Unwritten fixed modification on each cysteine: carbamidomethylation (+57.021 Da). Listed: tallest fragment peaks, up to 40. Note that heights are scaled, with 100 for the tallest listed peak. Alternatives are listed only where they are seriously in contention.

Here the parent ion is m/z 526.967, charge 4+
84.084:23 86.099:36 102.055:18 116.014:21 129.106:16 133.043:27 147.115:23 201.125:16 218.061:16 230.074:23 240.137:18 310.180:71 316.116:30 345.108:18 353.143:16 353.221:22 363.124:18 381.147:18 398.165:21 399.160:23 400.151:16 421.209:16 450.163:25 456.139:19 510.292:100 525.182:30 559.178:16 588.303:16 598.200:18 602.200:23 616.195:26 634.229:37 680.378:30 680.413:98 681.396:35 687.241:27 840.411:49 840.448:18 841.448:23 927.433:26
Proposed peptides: {"EGETCGAEDNDSCGISLYK": 0.90}
Modifications: only the fixed ones
Precursor neutral mass: 2103.839 Da
Order not fixed by the main ion series: E1-E3, T4-G6, A7-D11, G14-I15, S16-L17
Peaks accounted for:
84.084 23 imm. K-NH3
86.099 36 imm. L/I
102.055 18 a1
116.014 21 unknown
129.106 16 y1-H2O
133.043 27 imm. C(cam)
147.115 23 y1
201.125 16 internal IS
218.061 16 internal CG
230.074 23 unknown
240.137 18 unknown
310.180 71 y2
316.116 30 b3
345.108 18 internal DND
353.143 16 unknown
353.221 22 unknown
363.124 18 unknown
381.147 18 unknown
398.165 21 unknown
399.160 23 b4-H2O
400.151 16 unknown
421.209 16 unknown
450.163 25 unknown
456.139 19 unknown
510.292 100 y4
525.182 30 unknown
559.178 16 b5-H2O
588.303 16 unknown
598.200 18 unknown
602.200 23 unknown
616.195 26 b6-H2O
634.229 37 b6
680.378 30 unknown
680.413 98 y6
681.396 35 unknown
687.241 27 b7-H2O
840.411 49 y7
840.448 18 unknown
841.448 23 unknown
927.433 26 y8

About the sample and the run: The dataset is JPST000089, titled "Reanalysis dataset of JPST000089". Organism: Homo sapiens. Sample details: strain: TIG-120; material: dermal fibroblast cells. Digestion enzyme: trypsin. MS used: TripleTOF 5600.